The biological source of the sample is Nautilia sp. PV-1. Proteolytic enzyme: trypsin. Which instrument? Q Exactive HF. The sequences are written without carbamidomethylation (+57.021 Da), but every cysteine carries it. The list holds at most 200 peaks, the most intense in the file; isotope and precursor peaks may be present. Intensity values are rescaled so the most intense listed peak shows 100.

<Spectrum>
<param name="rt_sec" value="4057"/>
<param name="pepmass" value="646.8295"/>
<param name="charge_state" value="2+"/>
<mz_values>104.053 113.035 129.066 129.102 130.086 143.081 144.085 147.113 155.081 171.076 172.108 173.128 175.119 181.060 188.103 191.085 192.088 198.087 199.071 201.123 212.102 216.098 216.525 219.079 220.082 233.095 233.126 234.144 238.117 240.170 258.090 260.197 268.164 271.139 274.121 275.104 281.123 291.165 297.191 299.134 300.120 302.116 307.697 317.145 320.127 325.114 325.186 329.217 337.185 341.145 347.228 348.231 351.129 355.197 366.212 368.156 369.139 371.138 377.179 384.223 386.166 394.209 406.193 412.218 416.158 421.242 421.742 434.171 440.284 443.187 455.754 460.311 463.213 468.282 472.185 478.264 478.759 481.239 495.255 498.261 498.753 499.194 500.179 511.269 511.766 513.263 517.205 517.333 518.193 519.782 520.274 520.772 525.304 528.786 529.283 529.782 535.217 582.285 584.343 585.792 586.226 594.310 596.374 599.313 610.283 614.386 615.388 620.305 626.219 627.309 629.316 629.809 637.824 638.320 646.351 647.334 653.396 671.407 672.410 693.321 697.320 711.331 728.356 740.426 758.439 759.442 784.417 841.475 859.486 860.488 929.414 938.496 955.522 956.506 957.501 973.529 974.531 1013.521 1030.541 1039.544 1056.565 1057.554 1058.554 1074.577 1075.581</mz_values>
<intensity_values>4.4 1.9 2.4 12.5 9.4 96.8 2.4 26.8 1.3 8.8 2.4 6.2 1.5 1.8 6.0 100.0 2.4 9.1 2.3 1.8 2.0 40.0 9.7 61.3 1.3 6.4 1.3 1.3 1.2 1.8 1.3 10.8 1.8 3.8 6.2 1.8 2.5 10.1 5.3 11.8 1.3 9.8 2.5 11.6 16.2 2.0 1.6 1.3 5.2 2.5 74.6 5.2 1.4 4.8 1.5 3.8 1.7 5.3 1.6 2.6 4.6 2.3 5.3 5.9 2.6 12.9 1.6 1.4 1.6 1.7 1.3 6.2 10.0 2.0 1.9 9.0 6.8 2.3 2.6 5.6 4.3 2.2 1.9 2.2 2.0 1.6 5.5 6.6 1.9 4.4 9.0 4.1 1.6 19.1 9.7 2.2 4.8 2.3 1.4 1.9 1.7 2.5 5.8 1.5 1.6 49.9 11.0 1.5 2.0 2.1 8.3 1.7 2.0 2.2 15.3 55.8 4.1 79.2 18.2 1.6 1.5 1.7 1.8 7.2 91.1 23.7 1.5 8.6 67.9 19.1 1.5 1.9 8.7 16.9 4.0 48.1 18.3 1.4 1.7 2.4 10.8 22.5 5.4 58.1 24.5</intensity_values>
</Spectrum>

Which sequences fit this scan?
SMTNTSGPGISLK
Posterior probability: 0.99

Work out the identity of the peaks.
a_2 at 191.085, y_8 at 758.439, y_7 at 671.407, y_3 at 347.228, y_9 at 859.486, b_2 at 219.079, y_11 at 1074.577, y_6 at 614.386, y_10 at 973.529, internal TN at 216.098, y_1 at 147.113, y_11 isotope at 1075.581, y_8 isotope at 759.442, y_11-NH3 at 1057.554, y_11-H2O²⁺ at 528.786, y_9 isotope at 860.488, y_10 isotope at 974.531, y_7 isotope at 672.410, y_10-NH3 at 956.506, b_3 at 320.127, y_9-H2O²⁺ at 421.242, y_1-H2O at 129.102, internal SGPG at 299.134, internal TNT at 317.145, y_6 isotope at 615.388, y_11-H2O at 1056.565, y_2 at 260.197, b_3-H2O at 302.116, y_1-NH3 at 130.086, internal TN-H2O at 198.087, y_10-H2O²⁺ at 478.264, y_10-H2O at 955.522, y_9-H2O at 841.475, y_8-H2O at 740.426, y_10-NH3²⁺ at 478.759, y_5 at 517.333, internal MT at 233.095, y_4 at 460.311, internal IS-CO at 173.128, internal TN-CO at 188.103, y_6-H2O at 596.374, b_5-H2O at 517.205, y_11-NH3 isotope at 1058.554, y_3 isotope at 348.231, b_5 at 535.217, internal PGIS at 355.197, immonium M at 104.053, y_7-H2O at 653.396, y_10-NH3 isotope at 957.501, b_4-H2O at 416.158, y_6²⁺ at 307.697, y_12-H2O²⁺ at 594.310, a_2 isotope at 192.088, parent-NH3²⁺ at 638.320, internal GPG at 212.102, internal PGISL at 468.282, parent-H2O²⁺ at 637.824, b_5-NH3 at 518.193, internal PGI at 268.164, internal IS at 201.123, y_9-H2O²⁺ isotope at 421.742, internal GPGI at 325.186, b_4 at 434.171, b_2 isotope at 220.082, y_3-H2O at 329.217, internal GP at 155.081